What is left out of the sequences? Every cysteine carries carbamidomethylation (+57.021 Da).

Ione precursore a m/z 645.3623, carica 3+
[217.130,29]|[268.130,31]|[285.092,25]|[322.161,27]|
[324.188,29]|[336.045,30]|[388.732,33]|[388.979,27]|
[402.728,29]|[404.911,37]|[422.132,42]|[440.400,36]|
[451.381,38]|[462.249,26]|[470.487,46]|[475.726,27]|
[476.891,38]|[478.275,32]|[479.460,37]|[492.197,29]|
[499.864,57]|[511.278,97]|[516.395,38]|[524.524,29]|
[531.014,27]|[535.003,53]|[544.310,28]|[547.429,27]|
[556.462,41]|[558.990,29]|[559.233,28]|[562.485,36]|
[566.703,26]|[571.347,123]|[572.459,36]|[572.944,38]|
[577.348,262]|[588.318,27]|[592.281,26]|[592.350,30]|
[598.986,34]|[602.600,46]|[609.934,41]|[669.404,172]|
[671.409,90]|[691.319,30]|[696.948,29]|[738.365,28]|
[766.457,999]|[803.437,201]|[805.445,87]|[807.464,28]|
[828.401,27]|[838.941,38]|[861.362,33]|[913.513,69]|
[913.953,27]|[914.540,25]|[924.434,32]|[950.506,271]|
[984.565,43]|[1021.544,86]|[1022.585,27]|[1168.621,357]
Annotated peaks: [(669.404, "y_7"), (766.457, "y_8 +P"), (913.513, "y_9 +F"), (984.565, "y_10 +A"), (478.275, "b_4"), (577.348, "b_5 +V"), (803.437, "b_7 +PE"), (950.506, "b_8 +F"), (1021.544, "b_9 +A"), (511.278, "b_9++"), (1168.621, "b_10 +F"), (592.281, "internal PEFAF")]
Suggested sequence: HQIVVPEFAFPPGGLGIR
How sure: highly likely, 90%
Formula: C92H140N24O22
Theoretical neutral mass: 1933.0574 Da
Mass error: +4.0 ppm
Share of listed intensity explained: 58%
Backbone bonds with an ion: 7 of 17
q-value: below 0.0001
Protein match: 2-oxoacid ferredoxin oxidoreductase Vor (vor, A0A0H3CCR2)
Species: Caulobacter vibrioides
Observed mass: 1933.065 Da
Order not shown by the fragments: H1-V4, P6-E7, P12-R18

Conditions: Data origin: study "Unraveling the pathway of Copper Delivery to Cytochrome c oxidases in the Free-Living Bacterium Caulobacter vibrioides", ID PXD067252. Biological source: Caulobacter vibrioides NA1000. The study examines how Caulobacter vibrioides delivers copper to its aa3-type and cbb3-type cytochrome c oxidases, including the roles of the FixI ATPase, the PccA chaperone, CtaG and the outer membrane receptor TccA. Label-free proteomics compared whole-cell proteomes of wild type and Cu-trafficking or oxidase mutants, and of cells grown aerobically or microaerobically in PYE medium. Sample details: strain: NA1000; material: whole cells. Proteins were digested with trypsin. Instrument of acquisition: timsTOF Pro.